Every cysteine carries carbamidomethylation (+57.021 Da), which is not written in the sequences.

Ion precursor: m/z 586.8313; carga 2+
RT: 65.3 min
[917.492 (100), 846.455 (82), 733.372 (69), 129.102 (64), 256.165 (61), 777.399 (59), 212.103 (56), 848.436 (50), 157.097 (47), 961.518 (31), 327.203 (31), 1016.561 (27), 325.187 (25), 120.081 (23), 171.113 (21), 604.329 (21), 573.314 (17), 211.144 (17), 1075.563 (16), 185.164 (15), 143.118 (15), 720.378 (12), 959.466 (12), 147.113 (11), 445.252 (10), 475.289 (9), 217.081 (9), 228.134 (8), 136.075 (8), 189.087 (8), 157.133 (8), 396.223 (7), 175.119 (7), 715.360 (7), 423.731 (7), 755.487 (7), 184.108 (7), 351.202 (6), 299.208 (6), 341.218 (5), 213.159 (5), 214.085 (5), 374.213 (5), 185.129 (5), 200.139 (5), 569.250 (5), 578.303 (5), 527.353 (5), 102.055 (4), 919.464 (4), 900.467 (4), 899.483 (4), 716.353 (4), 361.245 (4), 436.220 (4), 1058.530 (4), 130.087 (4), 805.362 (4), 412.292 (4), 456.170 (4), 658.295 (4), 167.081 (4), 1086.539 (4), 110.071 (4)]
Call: GVVAIEENTIK
ID confidence: confident, 99%
Molecular formula: C51H89N13O18 | Precursor error: +2.7 ppm | Matched intensity: 55% | Precursor neutral mass: 1171.648 Da | Residues the ladder does not order: G1-V2, T9-I10
Matched peaks: {"102.055": "E immonium", "129.102": "a2", "130.087": "y1-NH3", "143.118": "internal-VA-CO", "147.113": "y1", "157.097": "b2", "157.133": "internal-AI-CO", "171.113": "internal-VA", "185.129": "internal-AI", "256.165": "b3", "299.208": "a4", "327.203": "b4", "361.245": "y3", "423.731": "y7^2+", "475.289": "y4", "604.329": "y5", "715.360": "y6-H2O", "733.372": "y6", "846.455": "y7", "899.483": "y8-H2O", "900.467": "y8-NH3", "917.492": "y8", "1016.561": "y9"}

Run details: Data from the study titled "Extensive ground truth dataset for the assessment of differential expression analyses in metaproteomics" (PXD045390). Protease for the digest: trypsin. MS/MS on Orbitrap Exploris 480, fragmentation by HCD.